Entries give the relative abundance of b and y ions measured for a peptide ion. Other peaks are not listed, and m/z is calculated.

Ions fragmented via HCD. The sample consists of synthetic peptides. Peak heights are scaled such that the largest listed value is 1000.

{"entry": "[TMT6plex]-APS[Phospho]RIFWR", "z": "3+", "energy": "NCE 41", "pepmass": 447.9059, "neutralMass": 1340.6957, "peak_list": [[175.119, 1000, "y1"], [254.637, 20, "y3^2+"], [301.207, 990, "b1"], [361.198, 400, "y2"], [389.230, 60, "y5^2+"], [398.260, 30, "b2"], [508.267, 630, "y3"], [621.351, 250, "y4"]]}

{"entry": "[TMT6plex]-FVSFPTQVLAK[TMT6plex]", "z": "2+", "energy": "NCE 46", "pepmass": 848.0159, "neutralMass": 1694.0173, "peak_list": [[376.276, 310, "y1"], [377.239, 1000, "b1"], [447.313, 300, "y2"], [476.307, 540, "b2"], [560.397, 230, "y3"], [563.339, 650, "b3"], [659.465, 80, "y4"], [710.407, 220, "b4"], [787.524, 30, "y5"], [807.460, 10, "b5"], [888.572, 20, "y6"], [908.508, 40, "b6"], [985.624, 50, "y7"], [1036.567, 40, "b7"]]}

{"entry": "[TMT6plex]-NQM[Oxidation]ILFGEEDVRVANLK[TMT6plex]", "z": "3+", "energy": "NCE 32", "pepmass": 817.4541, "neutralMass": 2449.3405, "peak_list": [[344.213, 180, "b1"], [376.276, 360, "y1"], [387.258, 20, "y5^2+"], [465.308, 40, "y6^2+"], [472.272, 170, "b2"], [489.360, 100, "y2"], [514.843, 1000, "y7^2+"], [572.356, 50, "y8^2+"], [603.403, 80, "y3"], [619.307, 60, "b3"], [636.877, 50, "y9^2+"], [674.440, 160, "y4"], [729.909, 50, "y11^2+"], [732.391, 70, "b4"], [773.508, 120, "y5"], [803.444, 60, "y12^2+"], [845.475, 50, "b5"], [859.986, 60, "y13^2+"], [916.528, 40, "y14^2+"], [992.544, 40, "b6"], [1028.678, 60, "y7"], [1049.565, 10, "b7"], [1272.747, 20, "y9"], [1422.677, 20, "b10"], [1458.811, 60, "y11"], [1605.880, 50, "y12"], [1718.964, 30, "y13"]]}

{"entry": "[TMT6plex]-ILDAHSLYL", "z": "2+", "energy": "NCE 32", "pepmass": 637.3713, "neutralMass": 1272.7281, "peak_list": [[295.165, 110, "y2"], [343.254, 30, "b1"], [390.234, 420, "b5^2+"], [433.750, 1000, "b6^2+"], [456.338, 10, "b2"], [490.292, 250, "b7^2+"], [571.365, 310, "b3"], [571.824, 120, "b8^2+"], [642.402, 290, "b4"], [779.461, 90, "b5"], [866.493, 80, "b6"]]}

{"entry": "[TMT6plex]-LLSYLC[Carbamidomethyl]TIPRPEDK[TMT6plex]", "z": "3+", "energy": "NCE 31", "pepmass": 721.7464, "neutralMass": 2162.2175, "peak_list": [[343.254, 500, "b1"], [376.276, 667, "y1"], [456.338, 333, "b2"], [485.780, 167, "y6^2+"], [491.303, 167, "y2"], [706.434, 167, "b4"], [717.398, 500, "y4"], [723.921, 333, "b10^2+"], [810.935, 167, "y11^2+"], [819.518, 167, "b5"], [836.968, 167, "b12^2+"], [854.451, 667, "y12^2+"], [894.482, 1000, "b13^2+"], [910.993, 1000, "y13^2+"], [1080.596, 167, "b7"]]}

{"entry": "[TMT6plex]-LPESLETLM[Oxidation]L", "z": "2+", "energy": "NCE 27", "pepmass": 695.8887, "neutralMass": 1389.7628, "peak_list": [[279.137, 1000, "y2"], [343.254, 110, "b1"], [392.221, 150, "y3"], [493.269, 80, "y4"], [569.350, 50, "b3"], [656.382, 90, "b4"], [769.466, 210, "b5"], [898.508, 380, "b6"], [999.556, 450, "b7"], [1112.640, 490, "b8"]]}

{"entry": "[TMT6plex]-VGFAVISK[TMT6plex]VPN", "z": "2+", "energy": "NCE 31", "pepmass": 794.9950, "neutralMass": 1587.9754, "peak_list": [[230.114, 87, "y2"], [329.239, 217, "b1"], [386.260, 87, "b2"], [533.328, 130, "b3"], [604.366, 130, "b4"], [630.908, 435, "b8^2+"], [680.442, 1000, "b9^2+"], [703.434, 174, "b5"], [773.472, 130, "y5"], [816.518, 130, "b6"], [886.556, 87, "y6"], [903.550, 43, "b7"], [985.624, 43, "y7"], [1203.730, 43, "y9"], [1260.751, 87, "y10"]]}

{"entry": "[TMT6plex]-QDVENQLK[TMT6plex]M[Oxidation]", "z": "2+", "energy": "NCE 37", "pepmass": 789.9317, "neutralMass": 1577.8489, "peak_list": [[358.229, 364, "b1"], [473.256, 1000, "b2"], [523.311, 91, "y2"], [572.324, 242, "b3"], [636.395, 30, "y3"], [701.367, 333, "b4"], [707.409, 636, "b8^2+"], [815.410, 182, "b5"], [878.497, 30, "y5"], [943.468, 333, "b6"], [1007.539, 30, "y6"], [1056.552, 212, "b7"], [1106.608, 30, "y7"]]}

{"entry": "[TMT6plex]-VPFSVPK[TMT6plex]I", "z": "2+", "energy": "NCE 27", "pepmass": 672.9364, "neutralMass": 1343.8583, "peak_list": [[329.239, 1000, "b1"], [508.821, 70, "y7^2+"], [573.360, 10, "b3"], [586.413, 200, "y3"], [607.389, 50, "b7^2+"], [660.392, 20, "b4"], [685.481, 20, "y4"], [759.460, 70, "b5"], [772.513, 20, "y5"], [1016.634, 420, "y7"]]}

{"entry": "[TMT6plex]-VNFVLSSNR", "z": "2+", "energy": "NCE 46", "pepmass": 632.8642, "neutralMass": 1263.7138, "peak_list": [[175.119, 710, "y1"], [289.162, 160, "y2"], [329.239, 400, "b1"], [376.194, 110, "y3"], [443.282, 900, "b2"], [463.226, 140, "y4"], [576.310, 140, "y5"], [590.350, 1000, "b3"], [675.378, 80, "y6"], [689.418, 460, "b4"], [802.502, 120, "b5"], [822.447, 80, "y7"], [889.534, 20, "b6"], [936.490, 130, "y8"]]}

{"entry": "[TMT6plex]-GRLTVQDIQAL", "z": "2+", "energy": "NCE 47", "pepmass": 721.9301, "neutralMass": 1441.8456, "peak_list": [[132.102, 130, "y1"], [203.139, 40, "y2"], [287.192, 20, "b1"], [378.750, 30, "b5^2+"], [442.779, 180, "b6^2+"], [443.293, 100, "b2"], [500.293, 1000, "b7^2+"], [556.835, 30, "b8^2+"], [620.864, 20, "b9^2+"], [657.424, 30, "b4"], [756.493, 40, "b5"], [884.552, 30, "b6"], [999.578, 250, "b7"], [1000.567, 80, "y9"], [1112.662, 10, "b8"]]}

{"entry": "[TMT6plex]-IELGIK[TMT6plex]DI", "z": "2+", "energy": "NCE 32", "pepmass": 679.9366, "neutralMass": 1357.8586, "peak_list": [[343.254, 310, "b1"], [472.297, 320, "b2"], [556.876, 210, "b6^2+"], [585.381, 180, "b3"], [604.387, 120, "y3"], [614.389, 1000, "b7^2+"], [642.402, 80, "b4"], [717.471, 40, "y4"], [755.486, 80, "b5"], [774.492, 210, "y5"], [887.576, 150, "y6"], [1016.619, 240, "y7"]]}

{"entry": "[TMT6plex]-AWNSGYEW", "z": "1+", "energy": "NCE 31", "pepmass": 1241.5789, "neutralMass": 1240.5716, "peak_list": [[301.207, 850, "b1"], [487.287, 580, "b2"], [601.330, 700, "b3"], [688.362, 500, "b4"], [745.383, 760, "b5"], [908.446, 810, "b6"], [941.379, 70, "y7"], [1037.489, 1000, "b7"]]}

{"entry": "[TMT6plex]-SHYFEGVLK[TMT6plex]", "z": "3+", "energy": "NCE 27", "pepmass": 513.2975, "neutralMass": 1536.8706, "peak_list": [[227.634, 30, "b2^2+"], [245.184, 30, "y2^2+"], [309.166, 340, "b3^2+"], [317.202, 10, "b1"], [376.276, 480, "y1"], [382.700, 320, "b4^2+"], [447.221, 550, "b5^2+"], [454.261, 350, "b2"], [461.284, 20, "y6^2+"], [475.732, 1000, "b6^2+"], [489.360, 930, "y2"], [525.266, 260, "b7^2+"], [581.808, 40, "b8^2+"], [588.428, 140, "y3"], [617.324, 290, "b3"], [645.450, 510, "y4"], [764.393, 70, "b4"], [774.492, 300, "y5"], [893.435, 40, "b5"], [921.561, 60, "y6"], [950.457, 90, "b6"], [1049.525, 40, "b7"]]}